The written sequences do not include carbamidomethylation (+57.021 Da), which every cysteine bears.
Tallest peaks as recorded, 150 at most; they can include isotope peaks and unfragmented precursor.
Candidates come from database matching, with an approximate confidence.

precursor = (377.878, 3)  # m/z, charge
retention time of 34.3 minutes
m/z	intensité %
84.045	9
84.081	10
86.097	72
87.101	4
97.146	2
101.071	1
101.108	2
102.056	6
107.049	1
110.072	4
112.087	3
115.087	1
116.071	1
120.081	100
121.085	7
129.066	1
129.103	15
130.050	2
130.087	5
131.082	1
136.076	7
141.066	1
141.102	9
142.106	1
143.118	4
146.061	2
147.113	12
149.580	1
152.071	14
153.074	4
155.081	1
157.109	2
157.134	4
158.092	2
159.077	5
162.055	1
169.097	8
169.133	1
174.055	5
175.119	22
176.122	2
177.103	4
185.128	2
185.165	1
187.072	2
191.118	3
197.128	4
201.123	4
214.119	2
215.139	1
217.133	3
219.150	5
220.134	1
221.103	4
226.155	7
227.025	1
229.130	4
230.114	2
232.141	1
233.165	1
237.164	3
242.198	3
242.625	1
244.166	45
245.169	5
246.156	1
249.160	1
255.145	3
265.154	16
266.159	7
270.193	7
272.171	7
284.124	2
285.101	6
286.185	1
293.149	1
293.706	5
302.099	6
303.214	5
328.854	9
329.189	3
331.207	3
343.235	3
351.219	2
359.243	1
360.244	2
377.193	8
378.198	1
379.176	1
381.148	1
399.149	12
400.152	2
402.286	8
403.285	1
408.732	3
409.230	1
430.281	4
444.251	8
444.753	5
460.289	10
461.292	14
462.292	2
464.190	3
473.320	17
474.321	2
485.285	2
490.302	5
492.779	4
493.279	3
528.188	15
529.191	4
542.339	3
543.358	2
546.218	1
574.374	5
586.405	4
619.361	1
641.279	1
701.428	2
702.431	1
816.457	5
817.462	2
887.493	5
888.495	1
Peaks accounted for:
ion	m/z
immonium K-NH3	84.08
immonium L/I	86.10
immonium L/I 13C	87.10
immonium K	101.11
immonium R-NH3	112.09
immonium F	120.08
immonium F 13C	121.09
internal PA-CO	141.10
internal PA-CO 13C	142.11
y1-H2O	157.11
internal IA-CO	157.13
y1-NH3	158.09
internal AD-CO	159.08
internal PA	169.10
y1	175.12
y1 13C	176.12
internal IA	185.13
internal AD	187.07
a2	217.13
y4++	237.16
internal PAD	284.12
y2-NH3	286.19
y5++	293.71
internal ADD	302.10
y2	303.21
y9+++	328.85
y9+++ 13C	329.19
y6++	351.22
internal PADD	399.15
internal PADD 13C	400.15
y3	402.29
y7++	408.73
y7++ 13C	409.23
y8++	444.25
y8++ 13C	444.75
y4	473.32
y4 13C	474.32
y9++	492.78
y9++ 13C	493.28
b5	546.22
y5	586.41
y6	701.43
y6 13C	702.43
y7	816.46
y7 13C	817.46
y8	887.49
y8 13C	888.50
Candidate: FPADDIAVKR (confidence 99%)
Modifications: none | Monoisotopic mass: 1130.6084 Da | Share of listed intensity explained: 52% | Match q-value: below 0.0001 | From protein: Periplasmic binding protein (Pden_1362, A1B1R9) | Taxon: Paracoccus denitrificans | Observed mass: 1130.612 Da | Order not shown by the fragments: none

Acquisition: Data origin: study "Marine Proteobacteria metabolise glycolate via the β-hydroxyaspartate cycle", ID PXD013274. Organism of origin: Paracoccus denitrificans PD1222. Sample conditions: strain: PD1222; material: cells; time: mid-exponential phase; extract: SDS lysate, tryptic peptides (SP3). Digestion was done with trypsin. The data come from Q Exactive.